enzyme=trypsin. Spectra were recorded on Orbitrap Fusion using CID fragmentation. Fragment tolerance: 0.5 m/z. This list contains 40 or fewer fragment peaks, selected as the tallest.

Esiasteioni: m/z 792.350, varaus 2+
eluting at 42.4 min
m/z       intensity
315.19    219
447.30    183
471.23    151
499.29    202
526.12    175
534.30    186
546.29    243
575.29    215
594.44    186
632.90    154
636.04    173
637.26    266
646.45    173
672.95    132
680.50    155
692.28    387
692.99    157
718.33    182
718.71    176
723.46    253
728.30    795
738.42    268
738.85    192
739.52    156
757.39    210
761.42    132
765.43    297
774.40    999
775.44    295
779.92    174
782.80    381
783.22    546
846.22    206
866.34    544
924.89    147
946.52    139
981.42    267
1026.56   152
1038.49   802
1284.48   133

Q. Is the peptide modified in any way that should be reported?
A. Yes, it bears oxidation on M4 and oxidation on M12.

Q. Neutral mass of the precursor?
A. Subtract 1.00728 from the m/z and multiply the result by 2: 1582.685 Da.

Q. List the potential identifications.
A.
1. TVVM(+15.99)VGDGATDM(+15.99)EAR 99%

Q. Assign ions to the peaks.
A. b4 447.30 | b5 546.29 | a6 575.29 | y5 637.26 | y13^2 692.28 | b7 718.33 | y6 738.42 | b8-18 757.39 | precursor-18^2 783.22 | y8 866.34 | y9 981.42 | y10 1038.49 | y12 1284.48

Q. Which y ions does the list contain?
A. y5, y6, y8, y9, y10, y12 and y13.

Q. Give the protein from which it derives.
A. phosphoserine phosphatase (AB1Y20_007486, A0AB34IX60), residues 201 to 215.